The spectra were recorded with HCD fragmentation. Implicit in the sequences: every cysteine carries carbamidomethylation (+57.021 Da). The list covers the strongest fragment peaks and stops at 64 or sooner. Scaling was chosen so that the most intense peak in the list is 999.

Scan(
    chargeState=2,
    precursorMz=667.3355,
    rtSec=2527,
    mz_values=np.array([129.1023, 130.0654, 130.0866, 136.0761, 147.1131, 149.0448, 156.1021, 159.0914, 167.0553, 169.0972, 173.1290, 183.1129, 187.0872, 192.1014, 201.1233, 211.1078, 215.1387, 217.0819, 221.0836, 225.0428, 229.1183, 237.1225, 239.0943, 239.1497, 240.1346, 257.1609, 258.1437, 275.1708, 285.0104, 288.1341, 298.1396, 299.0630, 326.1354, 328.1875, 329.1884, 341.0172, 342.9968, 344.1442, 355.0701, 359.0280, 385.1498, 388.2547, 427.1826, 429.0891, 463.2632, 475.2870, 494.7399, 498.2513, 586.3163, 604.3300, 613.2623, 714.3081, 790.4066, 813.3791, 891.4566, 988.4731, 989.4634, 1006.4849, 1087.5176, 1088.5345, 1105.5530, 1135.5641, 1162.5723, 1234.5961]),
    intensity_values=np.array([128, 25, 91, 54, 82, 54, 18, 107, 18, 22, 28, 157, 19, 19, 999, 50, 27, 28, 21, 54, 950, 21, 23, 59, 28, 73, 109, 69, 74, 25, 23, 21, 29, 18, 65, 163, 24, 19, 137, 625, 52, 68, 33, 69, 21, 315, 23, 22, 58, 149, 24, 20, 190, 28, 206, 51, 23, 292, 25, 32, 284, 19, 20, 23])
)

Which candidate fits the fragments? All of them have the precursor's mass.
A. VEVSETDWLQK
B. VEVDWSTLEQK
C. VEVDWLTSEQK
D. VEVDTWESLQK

D, namely VEVDTWESLQK. Matched b and y ions: 9 for A, 8 for B, 8 for C and 12 for D.

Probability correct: 0.99
Fragment matches: 129.1023 (y1-H2O); 130.0866 (y1-NH3); 147.1131 (y1); 159.0914 (imm W); 201.1233 (a2); 211.1078 (b2-H2O); 217.0819 (internal DT); 229.1183 (b2); 257.1609 (y2-H2O); 258.1437 (y2-NH3); 275.1708 (y2); 288.1341 (internal TW); 326.1354 (internal EVD-H2O); 328.1875 (b3); 344.1442 (internal EVD); 388.2547 (y3); 475.2870 (y4); 494.7399 (y8-H2O(2+)); 586.3163 (y5-H2O); 604.3300 (y5); 790.4066 (y6); 891.4566 (y7); 988.4731 (y8-H2O); 989.4634 (y8-NH3); 1006.4849 (y8); 1088.5345 (y9-NH3); 1105.5530 (y9); 1234.5961 (y10)